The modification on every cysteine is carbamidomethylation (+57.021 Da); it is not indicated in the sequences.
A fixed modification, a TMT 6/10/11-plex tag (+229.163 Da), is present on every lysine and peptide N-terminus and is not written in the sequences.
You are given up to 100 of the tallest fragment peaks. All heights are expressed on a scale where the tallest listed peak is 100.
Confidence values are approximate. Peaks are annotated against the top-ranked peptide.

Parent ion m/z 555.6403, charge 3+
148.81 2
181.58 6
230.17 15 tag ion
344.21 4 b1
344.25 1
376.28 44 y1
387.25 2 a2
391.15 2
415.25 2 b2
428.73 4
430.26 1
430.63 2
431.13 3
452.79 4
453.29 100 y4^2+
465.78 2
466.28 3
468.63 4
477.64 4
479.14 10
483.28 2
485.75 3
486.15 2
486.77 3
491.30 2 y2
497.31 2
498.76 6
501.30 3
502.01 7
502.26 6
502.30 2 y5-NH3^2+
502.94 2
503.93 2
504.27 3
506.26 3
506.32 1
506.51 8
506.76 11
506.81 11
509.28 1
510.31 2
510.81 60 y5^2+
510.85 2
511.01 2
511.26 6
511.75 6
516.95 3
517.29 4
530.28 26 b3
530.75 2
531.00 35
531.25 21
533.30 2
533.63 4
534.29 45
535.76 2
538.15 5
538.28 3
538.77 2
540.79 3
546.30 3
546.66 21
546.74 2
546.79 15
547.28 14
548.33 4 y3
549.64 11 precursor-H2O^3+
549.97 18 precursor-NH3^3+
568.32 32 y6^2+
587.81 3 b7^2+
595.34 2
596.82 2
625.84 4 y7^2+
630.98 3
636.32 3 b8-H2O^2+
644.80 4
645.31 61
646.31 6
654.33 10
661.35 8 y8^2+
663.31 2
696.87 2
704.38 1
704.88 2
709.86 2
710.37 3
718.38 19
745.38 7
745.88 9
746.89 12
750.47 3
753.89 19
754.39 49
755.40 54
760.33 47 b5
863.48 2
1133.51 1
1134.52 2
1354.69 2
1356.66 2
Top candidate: NADDDKGDK 99%
Calculated monoisotopic mass: 1663.8986 Da | Precursor error: +0.3 ppm | Backbone bonds with an ion: 8 of 8 | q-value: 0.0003 | Protein match: Parasitophorous vacuole membrane protein S16 (Pfs16, Q6ZMA7) | Location: 133-141 | Species: Plasmodium falciparum | Precursor neutral mass: 1663.899 Da | Order not fixed by the main ion series: none

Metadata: Taxon: Plasmodium falciparum 3D7. Sample conditions: strain: 3D7 DiCre PP7-HA:loxP; material: schizonts (saponin-lysed parasite pellet); medium: RPMI 1640 with Albumax II in human erythrocytes; extract: SMOAC phosphopeptide enrichment, basic reversed-phase fractionation; tmt channels: vehicle (DMSO) vs rapamycin-induced PP7 disruption, 5 each; fraction: fraction 4. Proteolysis was carried out with trypsin. The mass spectrometer used was Orbitrap Eclipse, with CID as the fragmentation method.